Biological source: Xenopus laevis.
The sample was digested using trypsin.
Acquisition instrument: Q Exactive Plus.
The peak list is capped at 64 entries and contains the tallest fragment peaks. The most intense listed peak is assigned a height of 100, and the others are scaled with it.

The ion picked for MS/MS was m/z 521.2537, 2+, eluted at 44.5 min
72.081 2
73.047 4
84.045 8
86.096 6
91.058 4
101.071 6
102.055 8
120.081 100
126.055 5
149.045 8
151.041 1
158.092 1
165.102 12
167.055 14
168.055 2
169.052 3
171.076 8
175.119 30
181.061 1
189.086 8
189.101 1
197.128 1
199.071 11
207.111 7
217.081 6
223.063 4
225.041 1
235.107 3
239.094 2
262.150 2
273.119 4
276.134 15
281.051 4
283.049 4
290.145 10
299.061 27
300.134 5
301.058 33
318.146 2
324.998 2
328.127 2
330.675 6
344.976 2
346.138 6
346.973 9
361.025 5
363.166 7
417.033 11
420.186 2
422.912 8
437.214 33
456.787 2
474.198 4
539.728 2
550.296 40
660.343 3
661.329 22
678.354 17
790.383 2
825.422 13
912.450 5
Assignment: ESFQLFDR
P(correct): 0.99
Modifications: none | Chemical formula: C47H68N12O15 | Calculated mass: 1040.4927 Da | Backbone bonds with an ion: 7 of 7 | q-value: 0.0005 | Precursor neutral mass: 1040.493 Da
Peak annotations:
72.081 2 unknown
73.047 4 unknown
84.045 8 imm E-18
86.096 6 imm L/I
91.058 4 unknown
101.071 6 imm Q
102.055 8 a1
120.081 100 imm F
126.055 5 unknown
149.045 8 unknown
151.041 1 unknown
158.092 1 y1-17
165.102 12 unknown
167.055 14 unknown
168.055 2 unknown
169.052 3 unknown
171.076 8 unknown
175.119 30 y1
181.061 1 unknown
189.086 8 a2
189.101 1 unknown
197.128 1 unknown
199.071 11 b2-18
207.111 7 SF-28 internal
217.081 6 b2
223.063 4 unknown
225.041 1 unknown
235.107 3 SF internal
239.094 2 unknown
262.150 2 unknown
273.119 4 y2-17
276.134 15 FQ internal
281.051 4 unknown
283.049 4 unknown
290.145 10 y2
299.061 27 unknown
300.134 5 unknown
301.058 33 unknown
318.146 2 unknown
324.998 2 unknown
328.127 2 unknown
330.675 6 y5-18^2
344.976 2 unknown
346.138 6 b3-18
346.973 9 unknown
361.025 5 unknown
363.166 7 SFQ internal
417.033 11 unknown
420.186 2 y3-17
422.912 8 unknown
437.214 33 y3
456.787 2 unknown
474.198 4 b4-18
539.728 2 unknown
550.296 40 y4
660.343 3 y5-18
661.329 22 y5-17
678.354 17 y5
790.383 2 unknown
825.422 13 y6
912.450 5 y7